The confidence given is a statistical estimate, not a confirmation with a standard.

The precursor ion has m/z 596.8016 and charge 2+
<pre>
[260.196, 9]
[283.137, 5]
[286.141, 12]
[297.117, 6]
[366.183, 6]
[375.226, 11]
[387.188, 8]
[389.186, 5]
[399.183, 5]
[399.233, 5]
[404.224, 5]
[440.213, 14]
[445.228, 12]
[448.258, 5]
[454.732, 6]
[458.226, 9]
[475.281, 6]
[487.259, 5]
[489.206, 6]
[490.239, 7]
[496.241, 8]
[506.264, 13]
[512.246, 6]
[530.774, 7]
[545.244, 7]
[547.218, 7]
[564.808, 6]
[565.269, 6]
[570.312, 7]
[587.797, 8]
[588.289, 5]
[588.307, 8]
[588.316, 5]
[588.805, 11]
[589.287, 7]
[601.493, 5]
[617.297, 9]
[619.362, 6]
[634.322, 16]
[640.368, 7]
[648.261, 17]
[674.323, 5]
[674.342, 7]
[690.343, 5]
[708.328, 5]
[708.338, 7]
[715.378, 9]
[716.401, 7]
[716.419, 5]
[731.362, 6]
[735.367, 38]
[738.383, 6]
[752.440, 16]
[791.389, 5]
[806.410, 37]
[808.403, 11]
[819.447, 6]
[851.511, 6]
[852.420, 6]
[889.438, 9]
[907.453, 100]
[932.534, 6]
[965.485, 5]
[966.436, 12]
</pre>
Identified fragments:
260.196 y2+ +IK
375.226 y3+ +D
506.264 y4+ +M
634.322 y5+ +Q
735.367 y6+ +T
806.410 y7+ +A
907.453 y8+ +T
286.141 b3+ +DGI
387.188 b4+ +T
458.226 b5+ +A
617.297 y5-NH3+
889.438 y8-H2O+
445.228 y8-H2O++
530.774 y10-NH3++
440.213 b5-H2O+
587.797 precursor-H2O++
588.289 precursor-NH3++
Proposed peptide: DGITATQMDIK
Confidence: 0.99
Mods: none
Chemical formula: C49H85N13O19S
Calculated monoisotopic mass: 1191.5805 Da
Error: +6.8 ppm
Bond coverage: 7 of 10
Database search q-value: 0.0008
Source protein: Polyribonucleotide nucleotidyltransferase (pnp, A0AA37KL73)
Order not shown by the fragments: D1-I3, I10-K11

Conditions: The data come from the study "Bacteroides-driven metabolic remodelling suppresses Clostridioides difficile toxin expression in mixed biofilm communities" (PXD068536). Source species: Phocaeicola dorei CL02T00C15. Sample details: strain: CL02T00C15; medium: SAB+ broth. Proteolysis was carried out with trypsin. Measurements were performed with timsTOF Pro as the instrument.